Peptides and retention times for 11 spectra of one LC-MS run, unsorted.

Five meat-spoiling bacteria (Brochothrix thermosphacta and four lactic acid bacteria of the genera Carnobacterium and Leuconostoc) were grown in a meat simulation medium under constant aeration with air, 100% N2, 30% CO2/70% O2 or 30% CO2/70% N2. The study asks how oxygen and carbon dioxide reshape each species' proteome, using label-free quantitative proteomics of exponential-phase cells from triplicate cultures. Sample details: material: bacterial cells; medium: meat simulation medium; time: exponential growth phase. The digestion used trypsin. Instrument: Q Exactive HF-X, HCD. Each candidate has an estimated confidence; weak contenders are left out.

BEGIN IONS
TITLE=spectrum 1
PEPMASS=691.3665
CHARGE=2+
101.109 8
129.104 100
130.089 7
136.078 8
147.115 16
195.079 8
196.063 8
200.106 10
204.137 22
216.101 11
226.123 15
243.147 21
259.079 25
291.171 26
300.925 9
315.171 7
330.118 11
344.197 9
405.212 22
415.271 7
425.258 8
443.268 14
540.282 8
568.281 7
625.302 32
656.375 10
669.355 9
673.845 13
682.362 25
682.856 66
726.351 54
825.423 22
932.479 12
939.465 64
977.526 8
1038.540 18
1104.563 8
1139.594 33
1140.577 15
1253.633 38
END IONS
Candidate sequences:
#1 KNTVNVTGYNSGK: 99%
Peak identities: 101.11 a1, 129.10 y1-H2O, 130.09 y1-NH3, 136.08 Y immonium, 147.12 y1, 204.14 y2, 216.10 int(NT), 226.12 b2-NH3, 243.15 b2, 291.17 y3, 315.17 int(NTV), 344.20 b3, 405.21 y4, 415.27 a4, 425.26 b4-H2O, 443.27 b4, 540.28 b5-NH3, 568.28 y5, 625.30 y6, 656.38 b6, 682.36 p-H2O^2+, 682.86 p-NH3^2+, 726.35 y7, 825.42 y8, 939.47 y9, 977.53 b9, 1038.54 y10, 1139.59 y11, 1253.63 y12
Eluted at 27.6 min

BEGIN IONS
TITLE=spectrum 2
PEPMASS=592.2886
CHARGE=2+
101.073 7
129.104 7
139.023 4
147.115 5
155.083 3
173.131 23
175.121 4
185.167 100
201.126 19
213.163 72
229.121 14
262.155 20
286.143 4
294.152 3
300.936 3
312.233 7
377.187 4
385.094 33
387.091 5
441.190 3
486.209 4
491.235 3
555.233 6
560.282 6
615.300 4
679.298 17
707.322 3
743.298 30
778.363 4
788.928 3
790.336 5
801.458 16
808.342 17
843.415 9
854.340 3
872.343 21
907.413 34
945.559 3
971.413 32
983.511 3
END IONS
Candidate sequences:
#1 VIVEGMNM[+15.9949]M[+15.9949]K: 99%
Peak identities: 129.10 y1-H2O, 147.12 y1, 185.17 a2, 201.13 int(VE-CO), 213.16 b2, 229.12 int(VE), 286.14 int(VEG), 294.15 y2, 312.23 b3, 441.19 y3, 486.21 y8^2+, 491.24 y4-CH4SO, 555.23 y4, 679.30 y6-CH4SO, 743.30 y6, 808.34 y7-CH4SO, 854.34 y7-H2O, 872.34 y7, 907.41 y8-CH4SO, 971.41 y8
Eluted at 33.6 min

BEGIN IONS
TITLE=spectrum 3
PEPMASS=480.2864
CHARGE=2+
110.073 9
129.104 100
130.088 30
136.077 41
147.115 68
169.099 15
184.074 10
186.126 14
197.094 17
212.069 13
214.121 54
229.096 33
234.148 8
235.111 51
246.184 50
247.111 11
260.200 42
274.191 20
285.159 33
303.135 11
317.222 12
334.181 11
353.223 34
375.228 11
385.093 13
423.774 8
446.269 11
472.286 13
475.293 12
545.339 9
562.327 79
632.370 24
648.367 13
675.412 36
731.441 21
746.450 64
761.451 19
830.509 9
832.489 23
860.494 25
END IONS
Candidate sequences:
#1 VNAISSGAIK: 99%
Peak identities: 129.10 y1-H2O, 130.09 y1-NH3, 147.12 y1, 186.13 a2, 197.09 b2-NH3, 214.12 b2, 260.20 y2, 285.16 b3, 303.14 int(SSGA), 475.29 y5, 562.33 y6, 675.41 y7, 746.45 y8, 860.49 y9
Eluted at 33.3 min

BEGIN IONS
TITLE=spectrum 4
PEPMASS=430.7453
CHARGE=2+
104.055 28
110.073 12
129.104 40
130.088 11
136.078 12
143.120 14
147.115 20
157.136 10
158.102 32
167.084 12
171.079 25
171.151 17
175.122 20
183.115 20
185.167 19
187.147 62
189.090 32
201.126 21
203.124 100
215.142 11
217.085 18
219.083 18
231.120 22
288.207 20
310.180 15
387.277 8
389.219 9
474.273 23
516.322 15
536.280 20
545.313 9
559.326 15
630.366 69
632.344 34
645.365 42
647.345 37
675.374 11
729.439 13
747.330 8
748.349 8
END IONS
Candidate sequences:
#1 MVAGLNQK: 90%
Peak identities: 104.06 M immonium, 129.10 y1-H2O, 130.09 y1-NH3, 147.12 y1, 203.12 a2, 231.12 b2, 389.22 y3, 559.33 y5, 630.37 y6, 729.44 y7
Eluted at 30.4 min

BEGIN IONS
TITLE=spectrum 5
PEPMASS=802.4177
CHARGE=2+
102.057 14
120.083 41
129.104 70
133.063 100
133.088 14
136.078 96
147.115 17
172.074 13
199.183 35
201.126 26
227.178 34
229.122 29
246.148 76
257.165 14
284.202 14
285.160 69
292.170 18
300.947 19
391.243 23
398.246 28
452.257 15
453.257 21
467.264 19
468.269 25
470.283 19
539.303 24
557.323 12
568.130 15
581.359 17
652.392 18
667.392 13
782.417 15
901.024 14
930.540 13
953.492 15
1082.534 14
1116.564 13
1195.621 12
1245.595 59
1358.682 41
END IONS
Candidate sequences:
#1 YKVYLDGNYELLN: 99%
Peak identities: 102.06 E immonium, 133.06 y1, 136.08 Y immonium, 172.07 int(GN), 199.18 int(LL-CO), 227.18 int(LL), 229.12 y2-NH3, 246.15 y2, 292.17 b2, 391.24 b3, 667.39 b5, 782.42 b6, 953.49 b8, 1245.60 b10, 1358.68 b11
Eluted at 52.3 min

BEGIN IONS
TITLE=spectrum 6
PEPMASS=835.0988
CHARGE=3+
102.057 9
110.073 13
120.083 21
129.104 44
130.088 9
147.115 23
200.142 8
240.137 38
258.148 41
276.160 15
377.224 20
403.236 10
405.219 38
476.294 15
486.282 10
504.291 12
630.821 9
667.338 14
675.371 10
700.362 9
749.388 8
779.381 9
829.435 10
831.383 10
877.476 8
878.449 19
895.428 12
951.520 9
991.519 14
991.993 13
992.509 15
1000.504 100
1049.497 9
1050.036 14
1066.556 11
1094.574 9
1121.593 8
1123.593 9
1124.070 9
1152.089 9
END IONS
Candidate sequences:
#1 GSLFVPLKGDNDGHDYIQSAIEK: 99%
Peak identities: 102.06 E immonium, 110.07 H immonium, 120.08 F immonium, 129.10 y1-H2O, 130.09 y1-NH3, 147.12 y1, 240.14 b3-H2O, 258.15 b3, 276.16 y2, 377.22 a4, 405.22 b4, 476.29 a5, 486.28 b5-H2O, 504.29 b5, 630.82 y11^2+, 675.37 y6, 749.39 y20^3+, 831.38 y15^2+, 895.43 y16^2+, 951.52 y8, 991.99 y18-NH3^2+, 1000.50 y18^2+, 1050.04 y19^2+, 1066.56 y9
Eluted at 50.0 min

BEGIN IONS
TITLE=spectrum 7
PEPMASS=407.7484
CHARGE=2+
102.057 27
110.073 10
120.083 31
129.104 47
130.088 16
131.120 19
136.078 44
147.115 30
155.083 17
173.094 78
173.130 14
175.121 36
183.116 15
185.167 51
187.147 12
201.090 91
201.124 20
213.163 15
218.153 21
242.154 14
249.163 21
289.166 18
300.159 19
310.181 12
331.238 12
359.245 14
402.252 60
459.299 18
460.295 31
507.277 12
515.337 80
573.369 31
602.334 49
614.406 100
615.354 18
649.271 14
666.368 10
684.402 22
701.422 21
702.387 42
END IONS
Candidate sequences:
#1 AEVLLNR: 98%
Peak identities: 102.06 E immonium, 173.09 a2, 175.12 y1, 201.09 b2, 289.17 y2, 300.16 b3, 402.25 y3, 515.34 y4, 614.41 y5
Eluted at 35.3 min

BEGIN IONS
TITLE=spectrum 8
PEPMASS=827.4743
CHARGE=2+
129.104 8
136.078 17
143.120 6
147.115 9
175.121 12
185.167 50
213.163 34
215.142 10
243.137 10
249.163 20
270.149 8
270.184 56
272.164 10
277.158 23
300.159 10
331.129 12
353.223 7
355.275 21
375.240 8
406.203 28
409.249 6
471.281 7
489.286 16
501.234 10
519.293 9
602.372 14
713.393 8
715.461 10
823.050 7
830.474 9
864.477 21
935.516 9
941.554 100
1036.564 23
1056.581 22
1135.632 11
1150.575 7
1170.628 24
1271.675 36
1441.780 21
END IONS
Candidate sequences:
#1 IVGLTNDPELLNSIR: 99%
Peak identities: 175.12 y1, 185.17 a2, 213.16 b2, 215.14 int(LT), 243.14 int(EL), 270.18 b3, 272.16 int(GLT), 331.13 int(TND), 375.24 y3, 471.28 y8^2+, 489.29 y4, 602.37 y5, 713.39 b7, 715.46 y6, 941.55 y8, 1056.58 y9, 1170.63 y10, 1271.68 y11, 1441.78 y13
Probable co-eluting peptide: LYELVTAPQMVYVK (2+), giving 147.12 y1, 277.16 b2, 406.20 b3, 409.25 y3, 864.48 y7, 935.52 y8, 1036.56 y9, 1135.63 y10
Eluted at 55.8 min

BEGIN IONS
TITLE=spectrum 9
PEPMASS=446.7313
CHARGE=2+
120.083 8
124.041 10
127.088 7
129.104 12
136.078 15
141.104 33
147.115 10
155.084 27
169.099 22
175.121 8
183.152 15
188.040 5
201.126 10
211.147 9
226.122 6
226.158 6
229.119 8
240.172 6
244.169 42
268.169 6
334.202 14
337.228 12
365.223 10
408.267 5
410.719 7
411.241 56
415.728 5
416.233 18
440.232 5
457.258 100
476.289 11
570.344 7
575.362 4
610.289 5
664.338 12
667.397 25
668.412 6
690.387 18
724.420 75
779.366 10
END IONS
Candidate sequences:
#1 IDYAADPK: 99%
Peak identities: 129.10 y1-H2O, 136.08 Y immonium, 147.12 y1, 201.13 a2, 226.16 y2-H2O, 229.12 b2, 244.17 y2, 664.34 y6, 779.37 y7
Eluted at 29.5 min

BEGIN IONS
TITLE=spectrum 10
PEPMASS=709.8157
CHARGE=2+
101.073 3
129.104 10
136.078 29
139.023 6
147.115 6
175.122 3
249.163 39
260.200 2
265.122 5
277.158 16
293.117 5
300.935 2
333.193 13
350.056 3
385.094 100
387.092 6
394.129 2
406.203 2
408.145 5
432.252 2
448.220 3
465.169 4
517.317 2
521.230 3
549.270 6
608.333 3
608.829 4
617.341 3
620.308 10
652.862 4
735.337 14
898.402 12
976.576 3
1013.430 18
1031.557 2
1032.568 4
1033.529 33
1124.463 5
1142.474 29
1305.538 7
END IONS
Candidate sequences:
#1 IYEDYDATDGTR: 99%
Peak identities: 136.08 Y immonium, 175.12 y1, 249.16 a2, 265.12 int(YE-CO), 277.16 b2, 293.12 int(YE), 333.19 y3, 394.13 int(DYD), 406.20 b3, 408.15 int(YED), 448.22 y4, 465.17 int(DYDA), 521.23 b4, 549.27 y5, 620.31 y6, 735.34 y7, 898.40 y8, 1013.43 y9, 1124.46 y10-H2O, 1142.47 y10, 1305.54 y11
Eluted at 33.5 min

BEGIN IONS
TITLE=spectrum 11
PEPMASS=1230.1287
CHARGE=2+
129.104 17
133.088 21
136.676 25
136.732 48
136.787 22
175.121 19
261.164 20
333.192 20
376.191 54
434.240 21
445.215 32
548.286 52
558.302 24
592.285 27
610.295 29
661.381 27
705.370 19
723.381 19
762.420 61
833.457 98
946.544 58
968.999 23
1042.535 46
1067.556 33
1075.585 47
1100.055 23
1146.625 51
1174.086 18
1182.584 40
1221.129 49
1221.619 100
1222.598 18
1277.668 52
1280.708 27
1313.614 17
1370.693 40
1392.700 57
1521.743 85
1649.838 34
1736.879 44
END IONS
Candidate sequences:
#1 IFDFSLSKEDMAEIATLNTGTR: 99%
Peak identities: 175.12 y1, 261.16 b2, 333.19 y3, 376.19 b3, 434.24 y4, 445.22 int(MAEI), 548.29 y5, 592.29 b5-H2O, 610.30 b5, 705.37 b6-H2O, 723.38 b6, 762.42 y7, 833.46 y8, 946.54 y9, 969.00 y18^2+, 1042.54 y19^2+, 1067.56 b9, 1075.59 y10, 1100.06 y20^2+, 1146.63 y11, 1182.58 b10, 1221.13 p-H2O^2+, 1221.62 p-NH3^2+, 1277.67 y12, 1313.61 b11, 1392.70 y13, 1521.74 y14, 1649.84 y15, 1736.88 y16
Eluted at 58.6 min